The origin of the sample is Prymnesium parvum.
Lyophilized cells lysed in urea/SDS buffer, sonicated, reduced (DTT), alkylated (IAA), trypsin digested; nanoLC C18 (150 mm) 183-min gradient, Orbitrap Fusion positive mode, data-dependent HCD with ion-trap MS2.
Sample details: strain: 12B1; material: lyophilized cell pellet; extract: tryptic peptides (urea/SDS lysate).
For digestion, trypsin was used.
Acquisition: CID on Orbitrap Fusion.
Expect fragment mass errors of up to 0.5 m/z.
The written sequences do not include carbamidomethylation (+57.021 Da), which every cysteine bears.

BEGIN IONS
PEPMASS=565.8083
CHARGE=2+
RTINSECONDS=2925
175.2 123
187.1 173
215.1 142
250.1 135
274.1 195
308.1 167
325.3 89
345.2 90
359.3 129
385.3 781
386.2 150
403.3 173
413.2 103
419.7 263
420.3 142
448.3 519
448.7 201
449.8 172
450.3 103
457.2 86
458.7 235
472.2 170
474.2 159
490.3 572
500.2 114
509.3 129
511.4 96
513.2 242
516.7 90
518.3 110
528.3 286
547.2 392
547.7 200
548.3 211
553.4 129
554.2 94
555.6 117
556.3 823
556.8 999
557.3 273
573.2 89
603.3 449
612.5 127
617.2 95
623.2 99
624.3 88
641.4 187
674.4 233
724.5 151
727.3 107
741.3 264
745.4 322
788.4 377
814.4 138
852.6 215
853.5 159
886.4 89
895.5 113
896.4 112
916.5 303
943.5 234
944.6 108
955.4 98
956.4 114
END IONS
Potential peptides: {"LTQNALSEVR": "very strong"}
Elemental formula: C47H83N15O17
Cleavages seen: 9 of 9
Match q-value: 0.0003
From protein: Splicing factor Cactin (AB1Y20_023201, A0AB34JG14)
Organism: Prymnesium parvum
Observed mass: 1129.602 Da
Order taken from the database: none
Ions assigned: y1 175.2, y2 274.1, y3 403.3, y4 490.3, y5 603.3, y6 674.4, y7 788.4, y8 916.5, y8 2+ 458.7, y9 2+ 509.3, b2 215.1, b4 457.2, b5 528.3, b6 641.4, b9 956.4, a2 187.1, parent-H2O 2+ 556.8